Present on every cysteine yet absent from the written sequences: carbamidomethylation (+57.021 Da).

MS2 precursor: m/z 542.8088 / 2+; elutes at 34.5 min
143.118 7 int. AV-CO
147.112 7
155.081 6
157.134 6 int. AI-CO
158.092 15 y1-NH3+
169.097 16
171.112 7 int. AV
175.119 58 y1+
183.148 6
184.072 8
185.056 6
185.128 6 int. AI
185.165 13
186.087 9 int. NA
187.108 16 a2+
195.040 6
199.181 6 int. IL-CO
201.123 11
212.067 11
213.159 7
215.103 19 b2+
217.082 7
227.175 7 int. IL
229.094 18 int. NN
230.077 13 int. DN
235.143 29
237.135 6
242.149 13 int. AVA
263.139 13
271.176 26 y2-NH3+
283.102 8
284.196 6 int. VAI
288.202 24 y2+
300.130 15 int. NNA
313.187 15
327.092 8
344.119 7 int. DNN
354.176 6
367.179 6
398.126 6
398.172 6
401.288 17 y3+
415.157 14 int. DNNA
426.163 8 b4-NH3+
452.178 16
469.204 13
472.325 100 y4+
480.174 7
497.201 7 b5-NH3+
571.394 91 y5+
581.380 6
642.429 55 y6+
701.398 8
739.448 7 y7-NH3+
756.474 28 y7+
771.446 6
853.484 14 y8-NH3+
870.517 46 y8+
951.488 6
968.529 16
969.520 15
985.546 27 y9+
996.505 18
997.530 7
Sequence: VDNNAVAILR, secure, 99%
Mods: none | Error: -0.6 ppm | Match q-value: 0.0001 | Organism: Madurella mycetomatis | Precursor neutral mass: 1083.603 Da | Stretches of unproven order: none

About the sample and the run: The origin of the sample is Madurella mycetomatis. Experimental condition: strain: MM55; material: mycelia; treatment: iron limitation; time: 7 days; medium: iron-deplete yeast nitrogen base with glucose and glutamine, pH 6.5; extract: SDS lysate, FASP tryptic digest. Enzymatic digestion was performed using trypsin. Acquired on Q Exactive with HCD.